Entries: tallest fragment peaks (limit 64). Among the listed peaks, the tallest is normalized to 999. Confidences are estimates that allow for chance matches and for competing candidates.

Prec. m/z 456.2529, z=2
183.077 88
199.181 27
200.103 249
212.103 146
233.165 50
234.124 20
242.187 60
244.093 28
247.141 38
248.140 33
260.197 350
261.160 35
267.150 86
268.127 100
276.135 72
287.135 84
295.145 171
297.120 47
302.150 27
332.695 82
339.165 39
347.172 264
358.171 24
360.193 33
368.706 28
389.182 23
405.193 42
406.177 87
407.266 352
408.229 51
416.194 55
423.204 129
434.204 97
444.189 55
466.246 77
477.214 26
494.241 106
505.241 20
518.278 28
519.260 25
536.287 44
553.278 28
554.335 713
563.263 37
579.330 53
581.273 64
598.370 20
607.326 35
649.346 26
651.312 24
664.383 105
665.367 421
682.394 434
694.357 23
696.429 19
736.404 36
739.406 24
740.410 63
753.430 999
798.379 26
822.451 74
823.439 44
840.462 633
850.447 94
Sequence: ASAQFFLK (99%)
Modifications: none | Monoisotopic mass: 910.4913 Da | Intensity explained: 79% | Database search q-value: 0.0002 | From protein: Catabolic L-serine/threonine dehydratase (CHA1, P25379) | Location: 19-26 | Taxon: Saccharomyces cerevisiae | Order not shown by the fragments: L7-K8
Ion assignments: 753.430 y6; 554.335 y4; 840.462 y7; 682.394 y5; 665.367 y5-NH3; 407.266 y3; 260.197 y2; 347.172 AQF internal; 200.103 AQ internal; 295.145 FF internal; 212.103 b3-H2O; 423.204 QFF internal; 494.241 AQFF internal; 434.204 SAQF internal; 267.150 FF-CO internal; 287.135 SAQ internal; 822.451 y7-H2O; 276.135 QF internal; 242.187 y2-H2O; 408.229 FFL internal; 233.165 FL-CO internal; 536.287 QFFL internal; 823.439 y7-NH3; 736.404 y6-NH3; 261.160 FL internal; 248.140 QF-CO internal; 368.706 y6-NH3²⁺; 358.171 b4; 505.241 b5

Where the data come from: Species sampled: Saccharomyces cerevisiae. Recorded for this sample: material: affinity pull-down eluate. Digest: trypsin. The data come from Orbitrap Fusion Lumos. Peaks come from MaxQuant's processed lists, in which most multiply charged fragments are given as 1+.